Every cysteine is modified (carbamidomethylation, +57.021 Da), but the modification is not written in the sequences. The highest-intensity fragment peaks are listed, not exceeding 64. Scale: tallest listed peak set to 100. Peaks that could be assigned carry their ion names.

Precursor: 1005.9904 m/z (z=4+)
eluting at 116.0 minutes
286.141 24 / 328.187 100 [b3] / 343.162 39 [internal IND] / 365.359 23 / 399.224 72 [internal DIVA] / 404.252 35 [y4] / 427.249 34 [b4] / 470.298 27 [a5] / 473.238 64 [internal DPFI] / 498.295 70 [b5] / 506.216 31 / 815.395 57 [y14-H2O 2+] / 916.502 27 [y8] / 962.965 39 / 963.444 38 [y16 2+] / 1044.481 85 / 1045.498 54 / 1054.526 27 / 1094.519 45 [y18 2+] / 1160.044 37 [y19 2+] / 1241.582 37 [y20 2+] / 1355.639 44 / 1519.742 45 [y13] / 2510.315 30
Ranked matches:
#1 VDIVAINDPFIDLNYMVYMFQYDSTHGK[Carbamyl]FHGTVK (confidence 35%)
Precursor neutral mass: 4019.932 Da

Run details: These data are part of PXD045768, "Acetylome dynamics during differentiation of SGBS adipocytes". Species: Homo sapiens. Recorded for this sample: strain: SGBS; material: differentiating adipocytes (cells); treatment: adipogenic differentiation; extract: acetyl-lysine immunoaffinity enriched peptides. Peptides were produced with trypsin as the protease. Note that the instrument was Q Exactive HF.